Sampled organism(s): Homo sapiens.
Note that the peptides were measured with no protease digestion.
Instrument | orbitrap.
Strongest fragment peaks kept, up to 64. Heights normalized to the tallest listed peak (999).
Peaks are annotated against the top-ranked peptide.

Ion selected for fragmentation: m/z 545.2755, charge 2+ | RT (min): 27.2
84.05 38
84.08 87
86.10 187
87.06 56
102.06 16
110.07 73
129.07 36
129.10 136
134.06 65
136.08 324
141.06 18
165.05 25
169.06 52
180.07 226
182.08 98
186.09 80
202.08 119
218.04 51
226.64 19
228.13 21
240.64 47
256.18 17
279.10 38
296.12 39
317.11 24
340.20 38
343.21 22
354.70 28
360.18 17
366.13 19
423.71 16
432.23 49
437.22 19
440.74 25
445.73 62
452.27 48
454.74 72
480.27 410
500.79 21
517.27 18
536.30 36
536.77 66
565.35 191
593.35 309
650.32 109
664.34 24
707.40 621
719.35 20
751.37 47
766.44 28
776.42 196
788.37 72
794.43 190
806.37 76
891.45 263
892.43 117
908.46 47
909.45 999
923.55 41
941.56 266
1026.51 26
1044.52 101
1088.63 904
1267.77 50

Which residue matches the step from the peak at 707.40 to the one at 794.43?
A gap of 87.03 fits serine (S), residue mass 87.03.

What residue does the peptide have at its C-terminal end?
That is tyrosine (Y).

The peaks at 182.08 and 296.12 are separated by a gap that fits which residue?
The match is asparagine (N): gap 114.04, residue mass 114.04.

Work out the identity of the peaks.
182.08: y1; 296.12: y2; 256.18: b2; 343.21: b3; 480.27: b4; 240.64: b4^2; 593.35: b5; 707.40: b6; 794.43: b7; 908.46: b8; 454.74: b8^2; 279.10: y2-17; 366.13: y3-17; 776.42: b7-18; 891.45: b8-17; 445.73: b8-18^2; 452.27: a4; 565.35: a5; 766.44: a7; 536.77: parent-17^2; 202.08: internal-NS; 228.13: internal-IN; 86.10: immonium L/I; 87.06: immonium N; 110.07: immonium H; 136.08: immonium Y

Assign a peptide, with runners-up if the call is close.
RVSHINSNY
Confidence: 99%